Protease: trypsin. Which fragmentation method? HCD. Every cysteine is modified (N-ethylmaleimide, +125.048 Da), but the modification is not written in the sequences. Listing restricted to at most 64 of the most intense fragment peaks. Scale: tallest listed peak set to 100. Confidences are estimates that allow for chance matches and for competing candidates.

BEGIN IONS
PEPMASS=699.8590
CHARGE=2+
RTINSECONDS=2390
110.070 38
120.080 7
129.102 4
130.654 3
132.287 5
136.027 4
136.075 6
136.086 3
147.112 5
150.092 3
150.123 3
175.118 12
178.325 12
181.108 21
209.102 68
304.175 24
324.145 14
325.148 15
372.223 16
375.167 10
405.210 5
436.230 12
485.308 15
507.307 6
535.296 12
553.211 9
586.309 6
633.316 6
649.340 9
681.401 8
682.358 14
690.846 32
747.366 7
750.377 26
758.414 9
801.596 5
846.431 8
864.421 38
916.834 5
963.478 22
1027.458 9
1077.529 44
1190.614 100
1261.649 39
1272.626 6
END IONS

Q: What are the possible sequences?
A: HALNVNPTFTER
Chance of being right: 99%

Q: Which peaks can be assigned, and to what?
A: 110.070 (imm H), 120.080 (imm F), 175.118 (y1), 181.108 (a2), 209.102 (b2), 304.175 (b3-H2O), 405.210 (y3), 436.230 (b4), 535.296 (b5), 649.340 (b6), 690.846 (p-H2O++), 750.377 (y6), 864.421 (y7), 963.478 (y8), 1077.529 (y9), 1190.614 (y10), 1261.649 (y11)

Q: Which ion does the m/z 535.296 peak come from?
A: The annotation at m/z 535.296 is b5, which stands for the first 5 residues (HALNV), charge 1+.

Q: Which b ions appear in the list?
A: b2, b4, b5 and b6.

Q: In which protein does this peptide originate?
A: TauD/TfdA-like domain-containing protein (Rt10032_c21g6504, A0A511KQ42, Rhodotorula toruloides), residues 301 to 312; the same sequence is also encoded elsewhere (other genes: 2).

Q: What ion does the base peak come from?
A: Identity of m/z 1190.614: y10 - the last 10 residues (LNVNPTFTER), charge 1+.